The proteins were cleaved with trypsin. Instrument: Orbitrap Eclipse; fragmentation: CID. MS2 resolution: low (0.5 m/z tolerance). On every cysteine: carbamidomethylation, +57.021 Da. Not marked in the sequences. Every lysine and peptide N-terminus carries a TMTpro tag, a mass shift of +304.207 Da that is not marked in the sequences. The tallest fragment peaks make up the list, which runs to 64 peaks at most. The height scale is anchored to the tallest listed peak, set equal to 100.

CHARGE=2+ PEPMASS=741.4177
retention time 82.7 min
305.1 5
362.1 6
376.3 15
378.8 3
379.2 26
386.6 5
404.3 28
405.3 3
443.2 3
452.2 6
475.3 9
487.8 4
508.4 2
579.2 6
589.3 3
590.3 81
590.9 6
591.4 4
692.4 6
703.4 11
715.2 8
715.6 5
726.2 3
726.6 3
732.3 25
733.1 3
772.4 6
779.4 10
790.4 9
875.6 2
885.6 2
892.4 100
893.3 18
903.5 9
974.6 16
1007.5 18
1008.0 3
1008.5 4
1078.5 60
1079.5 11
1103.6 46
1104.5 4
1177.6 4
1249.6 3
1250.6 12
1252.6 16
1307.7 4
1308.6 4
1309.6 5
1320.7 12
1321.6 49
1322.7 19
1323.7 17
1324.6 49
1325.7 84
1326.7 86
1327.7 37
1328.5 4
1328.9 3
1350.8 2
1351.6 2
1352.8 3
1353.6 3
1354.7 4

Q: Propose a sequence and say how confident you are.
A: VADLSLAEFGR
ID confidence: 99%
Not ruled out: none found

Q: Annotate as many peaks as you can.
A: 892.4: y8+ | 590.3: b3+ | 1078.5: y10+ | 1103.6: b8+ | 404.3: b1+ | 379.2: y3+ | 732.3: p-H2O++ | 893.3: y8+ isotope | 1007.5: y9+ | 974.6: b7+ | 376.3: a1+ | 1250.6: b9+ | 703.4: b4+ | 1079.5: y10+ isotope | 779.4: y7+ | 475.3: b2+ | 903.5: b6+ | 790.4: b5+ | 579.2: y5+ | 362.1: y3-NH3+ | 772.4: b5-H2O+ | 692.4: y6+ | 1307.7: b10+ | 1104.5: b8+ isotope | 1308.6: b10+ isotope | 405.3: b1+ isotope | 885.6: b6-H2O+ | 508.4: y4+

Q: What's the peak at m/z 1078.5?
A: The ion at m/z 1078.5 is y10+, corresponding to the last 10 residues (ADLSLAEFGR), charge 1+.

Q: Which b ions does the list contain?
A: b1, b2, b3, b4, b5, b6, b7, b8, b9 and b10.

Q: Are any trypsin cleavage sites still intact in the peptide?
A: Zero.

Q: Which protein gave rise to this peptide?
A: Adenosylhomocysteinase (ahcY, A0A291Q9P7), residues 11 to 21.